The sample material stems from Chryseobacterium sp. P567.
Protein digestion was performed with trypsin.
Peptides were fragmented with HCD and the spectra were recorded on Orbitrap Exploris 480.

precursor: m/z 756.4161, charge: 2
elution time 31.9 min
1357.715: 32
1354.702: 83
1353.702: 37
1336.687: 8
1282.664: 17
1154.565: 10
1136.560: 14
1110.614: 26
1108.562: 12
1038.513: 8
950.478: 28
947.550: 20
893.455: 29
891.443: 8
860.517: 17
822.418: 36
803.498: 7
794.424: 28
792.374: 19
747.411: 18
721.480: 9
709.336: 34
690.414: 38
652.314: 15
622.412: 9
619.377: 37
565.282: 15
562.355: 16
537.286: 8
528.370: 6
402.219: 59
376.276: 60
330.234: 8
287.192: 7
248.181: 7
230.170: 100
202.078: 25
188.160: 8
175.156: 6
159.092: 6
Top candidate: (+229.16)-GDYSGIAGWK(+229.16) 99%
Chemical formula: C64[13C]8H108N14[15N]2O19 | Theoretical neutral mass: 1510.8186 Da | Mass error: -0.6 ppm | Matched intensity: 68% | Measured neutral mass: 1510.818 Da
Identified fragments: tag ion 230.170, y(1) 376.276, b(2) 402.219, y(4) 690.414, y(3) 619.377, b(6) 822.418, b(5) 709.336, b(7) 893.455, b(8) 950.478, a(6) 794.424, y(8) 1110.614, y(7) 947.550, p-18^2 747.411, y(6) 860.517, y(2) 562.355, b(4) 652.314, b(3) 565.282, b(9) 1136.560, a(9) 1108.562, a(3) 537.286, b(1) 287.192, y(5) 803.498, Imm-W 159.092
Further peaks fit a co-eluting peptide: (+229.16)-STMQDVFVK(+229.16), charge 2, m/z 756.93; its peaks: y(3) 622.412, y(4) 721.480, b(5) 792.374, b(6) 891.443, b(7) 1038.513